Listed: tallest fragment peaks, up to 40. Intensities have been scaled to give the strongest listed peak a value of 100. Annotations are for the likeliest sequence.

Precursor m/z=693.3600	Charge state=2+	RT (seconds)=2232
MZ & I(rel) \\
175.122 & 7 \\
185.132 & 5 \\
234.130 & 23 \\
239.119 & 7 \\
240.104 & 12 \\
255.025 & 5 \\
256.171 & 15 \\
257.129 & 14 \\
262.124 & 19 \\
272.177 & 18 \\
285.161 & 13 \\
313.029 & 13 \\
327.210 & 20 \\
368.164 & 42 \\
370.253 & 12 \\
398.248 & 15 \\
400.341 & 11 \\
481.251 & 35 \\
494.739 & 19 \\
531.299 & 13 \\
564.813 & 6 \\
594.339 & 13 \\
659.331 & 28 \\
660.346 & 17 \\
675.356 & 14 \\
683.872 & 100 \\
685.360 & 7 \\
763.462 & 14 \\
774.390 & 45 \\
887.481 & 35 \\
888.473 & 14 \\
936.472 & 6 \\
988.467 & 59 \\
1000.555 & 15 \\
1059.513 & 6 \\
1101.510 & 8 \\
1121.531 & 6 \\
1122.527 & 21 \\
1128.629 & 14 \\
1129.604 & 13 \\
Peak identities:
y1+ +R 175.122
y8+ 1000.555
y9+ +Q(deam) 1129.604
b2+ +QQ 257.129
b2-H2O+ 239.119
Best candidate: QQQ(deam)LLNEENLR
Confidence in the match: leaning, 70%
Other contenders: QQQLLNEENLR via the M+1 peak (doubtful, 15%)

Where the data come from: The material is from Homo sapiens. The protein sample was treated with trypsin for digestion. Frag. method: HCD.